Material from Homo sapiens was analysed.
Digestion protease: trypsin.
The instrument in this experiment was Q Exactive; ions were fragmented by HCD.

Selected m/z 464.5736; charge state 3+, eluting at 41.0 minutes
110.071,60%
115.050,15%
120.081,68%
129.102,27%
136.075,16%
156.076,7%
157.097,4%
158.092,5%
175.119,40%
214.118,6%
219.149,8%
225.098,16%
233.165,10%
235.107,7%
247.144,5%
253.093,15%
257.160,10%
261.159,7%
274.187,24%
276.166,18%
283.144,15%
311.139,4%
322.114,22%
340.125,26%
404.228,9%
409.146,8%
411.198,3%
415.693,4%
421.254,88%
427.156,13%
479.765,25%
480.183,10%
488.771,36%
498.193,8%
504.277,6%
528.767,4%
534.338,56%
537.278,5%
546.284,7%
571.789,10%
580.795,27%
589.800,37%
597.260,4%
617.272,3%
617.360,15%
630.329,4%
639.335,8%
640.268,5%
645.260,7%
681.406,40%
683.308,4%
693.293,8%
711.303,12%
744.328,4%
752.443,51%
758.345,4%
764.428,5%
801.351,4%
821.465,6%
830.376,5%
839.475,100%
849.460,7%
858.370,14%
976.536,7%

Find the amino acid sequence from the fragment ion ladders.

The neutral mass of the precursor (m/z 464.5736, 3+) is 1390.699 Da.

The y ions, taken from the C-terminus, build up from water plus a proton (19.018):
y1 175.119: +156.101 = R
y2 274.187: +99.068 = V
y3 421.254: +147.067 = F
y4 534.338: +113.084 = L/I
y5 681.406: +147.068 = F
y6 752.443: +71.037 = A
y7 839.475: +87.032 = S
y8 976.536: +137.061 = H
From the end of the y ladder to the whole peptide (MH+): 415.17 = an unassigned stretch

b ladder from the N-terminus, baseline proton = 1.007:
b(n) 115.050: +114.043 = perhaps N, or G + G
b(n) 214.118: +99.068 = V
b(n) 640.268: +426.150 = an unassigned stretch
b(n) 711.303: +71.035 = A
b(n) 858.370: +147.067 = F

Given the precursor mass, the b ion at 214.118 and the y ion at 976.536 break bonds that are 202.06 apart: maybe A + M, or D + S; order not shown

The steps fix <gap 114.043>V<gap 202.06>HSAFLFVR, where a mass stands for residues that they leave open. Read L as L or I.

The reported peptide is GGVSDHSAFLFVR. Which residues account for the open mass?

GG weighs 114.043, for the gap of 114.043.
SD weighs 202.059, for the gap of 202.06.
Calculated mass 1390.699 Da; observed 1390.699 Da.

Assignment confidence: secure, 99%
Peak annotations: {"175.119": "y1", "274.187": "y2", "421.254": "y3", "534.338": "y4", "681.406": "y5", "752.443": "y6", "839.475": "y7", "976.536": "y8", "488.771": "y8++", "546.284": "y9++", "589.800": "y10++", "639.335": "y11++", "115.050": "b2", "214.118": "b3", "640.268": "b7", "711.303": "b8", "858.370": "b9", "158.092": "y1-NH3", "257.160": "y2-NH3", "404.228": "y3-NH3", "821.465": "y7-H2O", "479.765": "y8-H2O++", "537.278": "y9-H2O++", "580.795": "y10-H2O++", "630.329": "y11-H2O++", "693.293": "b8-H2O", "683.308": "a8", "830.376": "a9", "129.102": "int. GV-CO", "157.097": "int. GV", "219.149": "int. FV-CO", "225.098": "int. HS", "233.165": "int. FL-CO", "247.144": "int. FV", "253.093": "int. DH", "261.159": "int. FL", "322.114": "int. SDH-H2O", "340.125": "int. SDH", "427.156": "int. SDHS", "110.071": "immonium H", "120.081": "immonium F"}